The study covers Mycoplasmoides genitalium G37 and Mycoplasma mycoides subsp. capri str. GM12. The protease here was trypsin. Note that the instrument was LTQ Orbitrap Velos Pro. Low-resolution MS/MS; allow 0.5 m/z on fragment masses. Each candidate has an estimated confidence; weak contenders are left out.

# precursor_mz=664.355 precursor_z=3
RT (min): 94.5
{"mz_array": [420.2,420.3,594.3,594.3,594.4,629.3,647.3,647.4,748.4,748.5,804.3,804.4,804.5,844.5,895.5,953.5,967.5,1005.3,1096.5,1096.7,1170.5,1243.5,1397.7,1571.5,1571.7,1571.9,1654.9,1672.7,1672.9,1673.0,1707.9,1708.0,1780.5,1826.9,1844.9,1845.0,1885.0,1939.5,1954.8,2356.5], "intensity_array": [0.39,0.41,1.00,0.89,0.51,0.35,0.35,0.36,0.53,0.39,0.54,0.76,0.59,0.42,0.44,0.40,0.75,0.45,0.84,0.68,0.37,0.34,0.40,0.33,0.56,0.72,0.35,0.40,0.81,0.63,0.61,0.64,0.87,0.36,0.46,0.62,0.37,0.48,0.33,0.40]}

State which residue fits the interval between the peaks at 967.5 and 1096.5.
The distance between the peaks is 129.0, which fits the residue mass of glutamate (E), 129.0.

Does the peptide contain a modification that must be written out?
Negative.

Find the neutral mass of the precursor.
Mass (neutral) 1990.043 Da, computed as (m/z − 1.00728) × 3.

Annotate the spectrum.
| m/z | ion |
|---|---|
| 420.3 | y4 |
| 647.4 | y6 |
| 748.4 | y7 |
| 895.5 | y8 |
| 1397.7 | y12 |
| 804.4 | b7 |
| 967.5 | b8 |
| 1096.5 | b9 |
| 1243.5 | b10 |
| 1571.9 | b13 |
| 1672.9 | b14 |
| 1845.0 | b16 |
| 594.3 | b5 or y10++ |

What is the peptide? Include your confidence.
HIETIPIYEFTNITATK
Confidence: firm

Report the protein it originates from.
HAD hydrolase, IIB family protein (TS59_0086, A0AAE2EHU3, Mycoplasma mycoides), residues 190 to 206.

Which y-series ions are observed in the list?
y4, y6, y7, y8 and y12.

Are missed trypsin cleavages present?
Count: 0.

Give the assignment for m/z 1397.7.
mz=1397.7; ion=y12; description=the last 12 residues (PIYEFTNITATK), charge 1+